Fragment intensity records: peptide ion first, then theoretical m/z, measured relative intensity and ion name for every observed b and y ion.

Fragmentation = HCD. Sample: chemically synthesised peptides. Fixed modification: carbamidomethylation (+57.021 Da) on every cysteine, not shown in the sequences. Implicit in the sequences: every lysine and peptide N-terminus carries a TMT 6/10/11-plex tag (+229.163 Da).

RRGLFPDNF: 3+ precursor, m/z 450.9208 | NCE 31
166.086 ... 19.0 y1
280.129 ... 2.0 y2
356.743 ... 4.0 b4 2+
386.271 ... 2.0 b1
430.277 ... 19.0 b5 2+
478.803 ... 7.0 b6 2+
536.317 ... 100.0 b7 2+
593.338 ... 42.0 b8 2+

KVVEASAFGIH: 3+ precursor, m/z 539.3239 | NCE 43
156.077 ... 100.0 y1
269.161 ... 4.0 y2
294.218 ... 6.0 b1 2+
326.182 ... 2.0 y3
343.752 ... 8.0 b2 2+
393.286 ... 10.0 b3 2+
457.807 ... 33.0 b4 2+
493.326 ... 30.0 b5 2+
536.842 ... 58.0 b6 2+
572.361 ... 21.0 b7 2+
587.428 ... 7.0 b1
645.895 ... 2.0 b8 2+
674.405 ... 2.0 b9 2+
686.497 ... 3.0 b2
785.565 ... 2.0 b3
914.608 ... 4.0 b4
985.645 ... 3.0 b5
1072.677 ... 3.0 b6
1143.714 ... 3.0 b7

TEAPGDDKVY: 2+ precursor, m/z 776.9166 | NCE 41
331.218 ... 36.0 b1
460.260 ... 100.0 b2
531.298 ... 40.0 b3
628.350 ... 3.0 b4
636.845 ... 4.0 b8 2+
638.407 ... 29.0 y3
685.372 ... 4.0 b5
753.434 ... 13.0 y4
800.399 ... 13.0 b6
868.461 ... 3.0 y5
915.426 ... 20.0 b7
925.483 ... 4.0 y6
1022.536 ... 16.0 y7
1093.573 ... 4.0 y8
1222.615 ... 1.0 y9

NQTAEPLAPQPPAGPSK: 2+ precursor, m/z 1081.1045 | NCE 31
344.213 ... 3.0 b1
376.276 ... 4.0 y1
472.272 ... 5.0 b2
560.361 ... 9.0 y3
573.319 ... 7.0 b3
617.382 ... 14.0 y4
644.357 ... 12.0 b4
688.419 ... 3.0 y5
773.399 ... 61.0 b5
785.472 ... 9.0 y6
870.452 ... 5.0 b6
882.525 ... 100.0 y7
983.536 ... 26.0 b7
1010.583 ... 3.0 y8
1054.573 ... 58.0 b8
1107.636 ... 52.0 y9
1151.626 ... 1.0 b9
1178.673 ... 12.0 y10
1279.684 ... 31.0 b10
1291.757 ... 1.0 y11
1388.810 ... 26.0 y12
1517.853 ... 3.0 y13
1544.827 ... 2.0 b13
1588.890 ... 2.0 y14
1601.849 ... 2.0 b14
1689.937 ... 1.0 y15

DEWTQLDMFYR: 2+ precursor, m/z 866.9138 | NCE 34
175.119 ... 36.4 y1
338.182 ... 4.5 y2
345.197 ... 31.8 b1
474.240 ... 40.9 b2
485.251 ... 4.5 y3
616.291 ... 100.0 y4
660.319 ... 22.7 b3
731.318 ... 9.1 y5
761.367 ... 18.2 b4
844.402 ... 9.1 y6
889.425 ... 22.7 b5
972.461 ... 4.5 y7
1002.509 ... 9.1 b6
1073.508 ... 13.6 y8
1117.536 ... 59.1 b7
1248.577 ... 13.6 b8
1259.588 ... 13.6 y9
1388.630 ... 9.1 y10

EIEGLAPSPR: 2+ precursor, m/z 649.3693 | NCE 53
175.119 ... 31.0 y1
272.172 ... 15.0 y2
359.213 ... 100.0 b1
456.257 ... 4.0 y4
472.297 ... 31.0 b2
527.294 ... 2.0 y5
601.339 ... 42.0 b3
658.361 ... 47.0 b4
697.399 ... 2.0 y7
771.445 ... 5.0 b5

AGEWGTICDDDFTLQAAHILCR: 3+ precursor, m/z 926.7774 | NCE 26
120.081 ... 22.0 Imm-F
175.119 ... 25.0 y1
301.207 ... 10.0 b1
335.150 ... 26.0 y2
349.692 ... 20.0 y5 2+
358.229 ... 6.0 b2
420.729 ... 17.0 y7 2+
448.234 ... 51.0 y3
484.758 ... 17.0 y8 2+
487.271 ... 20.0 b3
541.300 ... 29.0 y9 2+
561.318 ... 52.0 y4
591.824 ... 30.0 y10 2+
665.358 ... 52.0 y11 2+
673.351 ... 19.0 b4
698.377 ... 65.0 y5
722.872 ... 18.0 y12 2+
730.372 ... 15.0 b5
769.414 ... 66.0 y6
780.385 ... 21.0 y13 2+
831.420 ... 47.0 b6
840.451 ... 82.0 y7
944.504 ... 100.0 b7
968.509 ... 83.0 y8
1081.594 ... 41.0 y9
1104.535 ... 24.0 b8
1109.507 ... 29.0 b18 2+
1166.049 ... 25.0 b19 2+
1182.641 ... 34.0 y10
1219.562 ... 19.0 b9
1222.591 ... 28.0 b20 2+
1302.607 ... 10.0 b21 2+
1334.588 ... 18.0 b10
1444.737 ... 11.0 y12
1449.615 ... 36.0 b11
1596.684 ... 15.0 b12

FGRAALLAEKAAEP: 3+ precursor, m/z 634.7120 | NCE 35
116.071 ... 79.1 y1
295.684 ... 20.8 b3 2+
331.203 ... 4.2 b4 2+
366.721 ... 16.7 b5 2+
377.239 ... 4.2 b1
423.263 ... 20.8 b6 2+
479.805 ... 25.0 b7 2+
515.324 ... 20.8 b8 2+
579.845 ... 29.2 b9 2+
590.361 ... 8.3 b3
744.445 ... 20.8 y5
758.474 ... 29.2 b10 2+
763.449 ... 8.3 y13 2+
793.993 ... 33.3 b11 2+
829.511 ... 58.3 b12 2+
845.519 ... 8.3 b6
873.488 ... 100.0 y6
894.033 ... 54.2 b13 2+
944.525 ... 16.7 y7
958.604 ... 4.2 b7
1057.609 ... 4.2 y8
1158.683 ... 8.3 b9

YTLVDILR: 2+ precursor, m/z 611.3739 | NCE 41
175.119 ... 72.0 y1
288.203 ... 8.0 y2
393.234 ... 19.0 b1
401.287 ... 70.0 y3
494.281 ... 22.0 b2
516.314 ... 5.0 y4
607.365 ... 33.0 b3
615.382 ... 5.0 y5
706.434 ... 12.0 b4
728.466 ... 6.0 y6
821.461 ... 100.0 b5
829.514 ... 15.0 y7
934.545 ... 10.0 b6

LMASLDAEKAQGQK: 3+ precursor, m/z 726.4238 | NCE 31
343.254 ... 40.0 b1
376.276 ... 60.0 y1
559.358 ... 20.0 y6 2+
561.356 ... 20.0 y3
659.398 ... 100.0 y8 2+
709.410 ... 20.0 b9 2+
860.475 ... 40.0 b6
918.008 ... 20.0 y13 2+

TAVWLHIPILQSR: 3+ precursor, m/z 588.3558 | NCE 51
175.119 ... 14.0 y1
262.151 ... 4.0 y2
331.218 ... 18.0 b1
390.210 ... 4.0 y3
402.255 ... 64.0 b2
501.323 ... 100.0 b3
503.294 ... 6.0 y4
616.378 ... 4.0 y5
687.403 ... 40.0 b4
713.430 ... 22.0 y6
800.487 ... 10.0 b5
826.515 ... 3.0 y7
963.573 ... 1.0 y8

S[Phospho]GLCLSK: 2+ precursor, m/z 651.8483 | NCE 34
368.715 ... 4.0 y4 2+
376.276 ... 81.0 y1
397.169 ... 69.0 b1
454.190 ... 10.0 b2
463.308 ... 100.0 y2
567.274 ... 29.0 b3
576.392 ... 56.0 y3
727.305 ... 11.0 b4
736.422 ... 66.0 y4
840.389 ... 6.0 b5
849.507 ... 13.0 y5
906.528 ... 59.0 y6

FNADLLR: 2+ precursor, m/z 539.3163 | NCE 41
175.119 ... 66.0 y1
288.203 ... 6.0 y2
377.239 ... 20.0 b1
401.287 ... 48.0 y3
491.282 ... 16.0 b2
516.314 ... 3.0 y4
562.319 ... 13.0 b3
587.351 ... 3.0 y5
677.346 ... 100.0 b4
790.430 ... 17.0 b5